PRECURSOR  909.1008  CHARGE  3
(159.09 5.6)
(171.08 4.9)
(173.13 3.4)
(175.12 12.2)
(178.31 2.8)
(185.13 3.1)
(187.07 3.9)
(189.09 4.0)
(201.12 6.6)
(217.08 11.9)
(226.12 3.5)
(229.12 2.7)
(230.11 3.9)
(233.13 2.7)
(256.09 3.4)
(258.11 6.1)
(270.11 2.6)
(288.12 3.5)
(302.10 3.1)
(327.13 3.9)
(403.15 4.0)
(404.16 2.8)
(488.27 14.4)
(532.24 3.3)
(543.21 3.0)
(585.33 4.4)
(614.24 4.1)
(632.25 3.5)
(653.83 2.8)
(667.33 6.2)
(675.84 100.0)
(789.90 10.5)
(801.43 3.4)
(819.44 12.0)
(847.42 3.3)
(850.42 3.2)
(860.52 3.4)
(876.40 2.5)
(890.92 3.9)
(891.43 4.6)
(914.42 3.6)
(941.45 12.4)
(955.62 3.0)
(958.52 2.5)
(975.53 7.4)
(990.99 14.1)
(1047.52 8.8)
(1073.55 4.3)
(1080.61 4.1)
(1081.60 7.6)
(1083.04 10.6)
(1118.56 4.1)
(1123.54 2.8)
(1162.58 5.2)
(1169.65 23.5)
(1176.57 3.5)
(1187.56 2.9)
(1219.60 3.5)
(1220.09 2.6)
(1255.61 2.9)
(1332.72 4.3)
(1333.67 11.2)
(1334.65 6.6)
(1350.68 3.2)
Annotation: 173.13 -> internal VT-CO, 175.12 -> y1+, 185.13 -> internal AL, 187.07 -> internal DA, 189.09 -> a2+, 201.12 -> internal VT, 217.08 -> b2+, 229.12 -> internal DI, 230.11 -> internal SAA, 270.11 -> b3-H2O+, 288.12 -> b3+, 302.10 -> internal DAN(+0.98), 403.15 -> b4+, 488.27 -> y8++, 543.21 -> b6-H2O+, 614.24 -> b7-H2O+, 632.25 -> b7+, 667.33 -> y11-NH3++, 675.84 -> y11++, 789.90 -> y13++, 801.43 -> y7-H2O+, 819.44 -> y7+, 847.42 -> y14++, 890.92 -> y15++, 891.43 -> y15++ 13C, 941.45 -> y16++, 958.52 -> y8-NH3+, 975.53 -> y8+, 990.99 -> y17++, 1047.52 -> y18++, 1073.55 -> y9-NH3+, 1083.04 -> y19++, 1118.56 -> y20++, 1123.54 -> b21-H2O++, 1219.60 -> y22++, 1333.67 -> y11-NH3+, 1350.68 -> y11+
Best candidate: TDAN(+0.98)SAALVTSDIDPYDRPFLTGER
Confidence: almost certain
Mods: deamidation on N4
Chemical formula: C117H181N31O44
Theoretical neutral mass: 2724.2879 Da
Mass error: -2.7 ppm
Backbone bonds with an ion: 15 of 24
Order not fixed by the main ion series: T1-D2, I13-D14, P15-D17, P19-E24

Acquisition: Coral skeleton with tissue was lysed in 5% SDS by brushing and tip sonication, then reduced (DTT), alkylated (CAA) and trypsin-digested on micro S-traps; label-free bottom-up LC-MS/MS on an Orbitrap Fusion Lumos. Experimental condition: organism: Dichocoenia stokesii; material: coral nubbin (tissue with skeleton). Digest: trypsin. Which instrument? Orbitrap Fusion Lumos.